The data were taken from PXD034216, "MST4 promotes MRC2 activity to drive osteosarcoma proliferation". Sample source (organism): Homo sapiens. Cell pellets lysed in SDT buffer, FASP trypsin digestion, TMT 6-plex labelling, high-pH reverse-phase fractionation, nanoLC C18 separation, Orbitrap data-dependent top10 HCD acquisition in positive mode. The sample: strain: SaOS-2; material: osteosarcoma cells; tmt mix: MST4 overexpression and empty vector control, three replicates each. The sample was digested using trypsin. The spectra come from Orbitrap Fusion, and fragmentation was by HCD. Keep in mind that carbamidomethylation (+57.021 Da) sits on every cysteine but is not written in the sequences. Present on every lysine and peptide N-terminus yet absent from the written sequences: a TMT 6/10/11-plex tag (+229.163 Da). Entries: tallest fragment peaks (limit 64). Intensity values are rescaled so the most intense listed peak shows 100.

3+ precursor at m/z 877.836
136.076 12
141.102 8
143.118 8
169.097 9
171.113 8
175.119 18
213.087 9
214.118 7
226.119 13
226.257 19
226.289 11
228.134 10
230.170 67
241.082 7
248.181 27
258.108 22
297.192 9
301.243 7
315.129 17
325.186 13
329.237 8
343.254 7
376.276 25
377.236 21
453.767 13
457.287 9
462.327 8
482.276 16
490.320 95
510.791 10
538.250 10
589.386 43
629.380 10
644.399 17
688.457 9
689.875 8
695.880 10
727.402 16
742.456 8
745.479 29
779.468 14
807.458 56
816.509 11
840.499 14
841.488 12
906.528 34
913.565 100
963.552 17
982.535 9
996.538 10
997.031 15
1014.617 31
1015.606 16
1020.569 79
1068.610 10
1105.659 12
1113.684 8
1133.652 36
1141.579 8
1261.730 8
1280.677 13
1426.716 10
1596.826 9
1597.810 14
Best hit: FLPGYVGGIQEGAVTPAGVVNK, probability 99%
Modifications: only the fixed ones
Theoretical neutral mass: 2630.4838 Da
Intensity explained: 70%
Protein: 7-dehydrocholesterol reductase (DHCR7, Q9UBM7)
Protein positions: 121-142
Observed mass: 2630.486 Da
Stretches of unproven order: P3-G4, E11-A13, V20-N21
Ions assigned:
- immonium Y, 136.076
- internal-PA-CO, 141.102
- internal-GI-CO, 143.118
- internal-PA, 169.097
- internal-GI, 171.113
- internal-VN, 214.118
- internal-PAG, 226.119
- internal-GGI, 228.134
- tag ion, 230.170
- internal-QE, 258.108
- internal-QEG, 315.129
- internal-PAGV, 325.186
- y1, 376.276
- b1, 377.236
- y7++, 457.287
- a2, 462.327
- b2, 490.320
- y3, 589.386
- b4, 644.399
- y4, 688.457
- y5, 745.479
- a5, 779.468
- b5, 807.458
- y6, 816.509
- b6, 906.528
- y7, 913.565
- b7, 963.552
- y8, 1014.617
- b8, 1020.569
- a9, 1105.659
- y9, 1113.684
- b9, 1133.652
- b10, 1261.730